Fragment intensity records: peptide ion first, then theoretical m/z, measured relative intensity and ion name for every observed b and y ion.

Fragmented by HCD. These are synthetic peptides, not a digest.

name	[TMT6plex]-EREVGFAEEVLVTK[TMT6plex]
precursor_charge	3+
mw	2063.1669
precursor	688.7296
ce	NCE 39
#质荷比	相对强度 [%]	归属
258.161	1	b2(2+)
322.682	2	b3(2+)
359.213	1	b1
372.216	1	b4(2+)
376.276	31	y1
400.727	3	b5(2+)
474.261	7	b6(2+)
477.323	64	y2
509.780	9	b7(2+)
515.314	1	b2
574.301	36	b8(2+)
576.392	46	y3
638.822	100	b9(2+)
644.357	1	b3
661.382	2	y10(2+)
688.356	29	b10(2+)
689.476	24	y4
744.898	14	b11(2+)
788.544	8	y5
794.433	2	b12(2+)
917.587	3	y6
947.515	3	b6
1018.552	3	b7
1046.630	1	y7
1147.594	6	b8
1276.637	10	b9
1375.706	2	b10
1488.790	1	b11

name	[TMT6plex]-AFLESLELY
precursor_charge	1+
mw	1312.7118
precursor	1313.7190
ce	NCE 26
#质荷比	相对强度 [%]	归属
301.207	5	b1
448.276	8	b2
561.360	14	b3
690.402	30	b4
777.434	26	b5
890.518	37	b6
1019.561	100	b7
1132.645	89	b8

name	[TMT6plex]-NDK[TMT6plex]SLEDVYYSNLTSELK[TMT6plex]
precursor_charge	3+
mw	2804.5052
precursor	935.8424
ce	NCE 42
#质荷比	相对强度 [%]	归属
344.213	4	b1
376.276	26	y1
408.753	2	b3(2+)
452.269	6	b4(2+)
459.240	12	b2
489.360	15	y2
508.811	3	b5(2+)
573.332	10	b6(2+)
618.402	5	y3
630.845	100	b7(2+)
680.380	18	b8(2+)
705.434	12	y4
761.911	8	b9(2+)
806.482	11	y5
816.498	2	b3
843.443	2	b10(2+)
903.530	2	b4
919.566	3	y6
1016.614	1	b5
1033.609	1	y7
1120.641	2	y8
1260.684	5	b7
1359.752	1	b8

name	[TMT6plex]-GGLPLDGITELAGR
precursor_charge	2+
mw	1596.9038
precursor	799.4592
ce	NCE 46
#质荷比	相对强度 [%]	归属
175.119	40	y1
232.140	13	y2
287.192	28	b1
303.178	17	y3
344.213	100	b2
416.262	28	y4
457.297	89	b3
545.304	5	y5
554.350	5	b4
646.352	5	y6
667.434	9	b5
759.436	2	y7
782.461	23	b6
816.457	44	y8
839.482	31	b7
931.484	3	y9
1141.621	4	y11

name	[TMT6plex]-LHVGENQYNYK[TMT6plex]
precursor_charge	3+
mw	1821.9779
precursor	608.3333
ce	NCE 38
#质荷比	相对强度 [%]	归属
240.660	13	b2(2+)
290.194	10	b3(2+)
318.705	23	b4(2+)
343.254	30	b1
376.276	58	y1
383.226	34	b5(2+)
440.248	75	b6(2+)
480.313	100	b2
504.277	38	b7(2+)
539.339	53	y2
579.382	31	b3
585.809	3	b8(2+)
653.382	79	y3
765.446	17	b5
816.445	35	y4
879.489	20	b6
944.504	4	y5
1007.547	6	b7
1170.610	3	b8

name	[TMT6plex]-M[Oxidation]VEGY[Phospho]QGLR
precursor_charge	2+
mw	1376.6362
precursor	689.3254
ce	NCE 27
#质荷比	相对强度 [%]	归属
175.119	100	y1
288.203	31	y2
345.224	12	y3
377.206	61	b1
476.274	34	b2
605.317	49	b3
662.338	6	b4
773.334	50	y6
902.377	20	y7
905.368	11	b5
1001.445	37	y8
1033.426	9	b6
1090.448	21	b7
1203.532	32	b8

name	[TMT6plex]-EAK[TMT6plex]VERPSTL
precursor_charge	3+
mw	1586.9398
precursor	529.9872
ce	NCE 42
#质荷比	相对强度 [%]	归属
132.102	26	y1
233.150	34	y2
320.182	5	y3
359.213	45	b1
394.258	91	b3(2+)
417.234	26	y4
443.792	95	b4(2+)
508.313	100	b5(2+)
573.336	31	y5
579.856	6	y8(2+)
586.364	11	b6(2+)
615.374	46	y9(2+)
702.378	9	y6
801.446	12	y7
1015.619	5	b5